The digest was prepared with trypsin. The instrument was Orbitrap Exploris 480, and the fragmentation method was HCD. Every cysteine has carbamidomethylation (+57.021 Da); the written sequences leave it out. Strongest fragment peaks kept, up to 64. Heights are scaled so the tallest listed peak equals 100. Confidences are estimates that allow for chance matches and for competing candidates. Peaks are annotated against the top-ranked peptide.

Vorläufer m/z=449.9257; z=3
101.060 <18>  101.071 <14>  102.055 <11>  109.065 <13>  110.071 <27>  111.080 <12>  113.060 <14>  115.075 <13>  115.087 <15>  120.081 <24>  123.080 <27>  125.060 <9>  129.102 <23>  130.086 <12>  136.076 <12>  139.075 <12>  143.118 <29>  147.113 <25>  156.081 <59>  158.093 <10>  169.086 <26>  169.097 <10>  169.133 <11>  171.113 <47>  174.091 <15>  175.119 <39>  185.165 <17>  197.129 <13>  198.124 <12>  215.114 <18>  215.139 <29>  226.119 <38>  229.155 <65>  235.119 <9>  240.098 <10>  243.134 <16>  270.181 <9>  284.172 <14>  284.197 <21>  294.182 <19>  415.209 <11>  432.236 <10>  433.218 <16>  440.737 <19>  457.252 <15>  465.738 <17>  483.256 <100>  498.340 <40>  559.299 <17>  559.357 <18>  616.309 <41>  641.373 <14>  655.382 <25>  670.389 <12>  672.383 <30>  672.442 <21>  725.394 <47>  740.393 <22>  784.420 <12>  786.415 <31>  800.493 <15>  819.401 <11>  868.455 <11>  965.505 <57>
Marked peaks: 101.071 [immonium Q] | 110.071 [immonium H] | 129.102 [y1-H2O] | 130.086 [y1-NH3] | 143.118 [a2] | 147.113 [y1] | 171.113 [b2] | 270.181 [int GLV] | 284.172 [y2] | 284.197 [b3] | 483.256 [y8++] | 740.393 [y6] | 868.455 [y7] | 965.505 [y8]
Proposed peptide: IGLVPQDDILHK
Assignment confidence: very strong, 99%
Formula: C61H102N16O18 | Mass error: -0.4 ppm | Intensity explained: 29% | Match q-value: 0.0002